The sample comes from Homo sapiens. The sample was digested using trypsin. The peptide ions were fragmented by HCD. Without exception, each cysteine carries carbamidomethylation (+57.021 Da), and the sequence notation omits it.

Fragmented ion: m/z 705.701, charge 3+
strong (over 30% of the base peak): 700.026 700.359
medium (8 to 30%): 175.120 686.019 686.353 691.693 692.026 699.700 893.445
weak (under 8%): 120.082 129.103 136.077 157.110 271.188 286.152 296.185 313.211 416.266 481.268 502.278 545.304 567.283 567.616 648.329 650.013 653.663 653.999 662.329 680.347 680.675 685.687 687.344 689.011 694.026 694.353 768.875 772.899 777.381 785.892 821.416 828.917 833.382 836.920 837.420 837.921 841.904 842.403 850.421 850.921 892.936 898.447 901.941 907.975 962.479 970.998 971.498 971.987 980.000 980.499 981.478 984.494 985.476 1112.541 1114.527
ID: RREELYRQYFEEIQR, secure
Calculated monoisotopic mass: 2114.0657 Da | Intensity explained: 74% | Protein: Nuclear receptor coactivator 5 (NCOA5, Q9HCD5) | Residues: 176-190 | Residues the ladder does not order: L5-R7, F10-E11, I13-Q14
Peak labels:
175.120	y(1)
416.266	y(3)
545.304	y(4)
821.416	y(6)
984.494	y(7)
1112.541	y(8)
772.899	y(11)++
837.420	y(12)++
901.941	y(13)++
980.000	y(14)++
653.663	y(14)+++
313.211	b(2)
157.110	b(2)++
286.152	b(4)++
502.278	b(7)++
785.892	b(11)++
850.421	b(12)++
970.998	b(14)++
828.917	y(12)-NH3++
892.936	y(13)-H2O++
893.445	y(13)-NH3++
971.498	y(14)-NH3++
296.185	b(2)-NH3
777.381	b(11)-NH3++
841.904	b(12)-NH3++
898.447	b(13)-NH3++
962.479	b(14)-NH3++
699.700	prec-H2O+++
700.026	prec-NH3+++
120.082	Imm-F
136.077	Imm-Y
653.999	y(14)+++ iso1
700.359	prec-NH3+++ iso1
837.921	y(12)++ iso1
842.403	b(12)-NH3++ iso1
850.921	b(12)++ iso1
980.499	y(14)++ iso1